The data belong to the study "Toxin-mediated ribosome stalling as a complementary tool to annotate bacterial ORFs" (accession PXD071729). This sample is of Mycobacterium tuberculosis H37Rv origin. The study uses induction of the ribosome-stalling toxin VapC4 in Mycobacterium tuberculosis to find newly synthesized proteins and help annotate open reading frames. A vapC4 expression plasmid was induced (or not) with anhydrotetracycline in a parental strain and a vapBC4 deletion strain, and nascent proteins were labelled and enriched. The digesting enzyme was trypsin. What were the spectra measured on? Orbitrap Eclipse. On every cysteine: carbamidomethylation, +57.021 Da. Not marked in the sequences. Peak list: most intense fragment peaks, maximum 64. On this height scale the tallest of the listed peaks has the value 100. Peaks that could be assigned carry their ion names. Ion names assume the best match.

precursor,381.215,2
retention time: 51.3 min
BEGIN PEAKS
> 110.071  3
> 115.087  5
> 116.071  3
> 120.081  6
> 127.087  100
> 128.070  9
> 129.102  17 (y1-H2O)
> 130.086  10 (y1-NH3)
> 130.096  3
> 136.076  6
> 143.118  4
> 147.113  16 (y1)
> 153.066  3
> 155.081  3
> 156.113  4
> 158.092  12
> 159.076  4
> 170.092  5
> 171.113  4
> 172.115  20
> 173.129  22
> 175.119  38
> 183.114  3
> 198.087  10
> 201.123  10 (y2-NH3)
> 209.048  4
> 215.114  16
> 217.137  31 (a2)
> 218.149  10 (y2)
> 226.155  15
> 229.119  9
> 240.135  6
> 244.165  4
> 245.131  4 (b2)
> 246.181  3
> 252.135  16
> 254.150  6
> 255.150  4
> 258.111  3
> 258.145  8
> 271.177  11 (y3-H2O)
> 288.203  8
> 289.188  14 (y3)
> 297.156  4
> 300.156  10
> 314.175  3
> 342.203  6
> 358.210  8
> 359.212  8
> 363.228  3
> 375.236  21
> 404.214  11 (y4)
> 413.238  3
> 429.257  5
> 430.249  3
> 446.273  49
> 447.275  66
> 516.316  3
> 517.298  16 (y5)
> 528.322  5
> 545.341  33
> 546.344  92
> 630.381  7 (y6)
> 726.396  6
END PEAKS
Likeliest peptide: MLLDAAK, probability 99%
Modifications: none | Formula: C33H60N8O10S | Calculated monoisotopic mass: 760.4153 Da | Bonds covered: 6 of 6 | From protein: Possible lipid carrier protein or keto acyl-CoA thiolase (Rv0914c, I6XWJ8) | Neutral mass: 760.415 Da | Order not shown by the fragments: none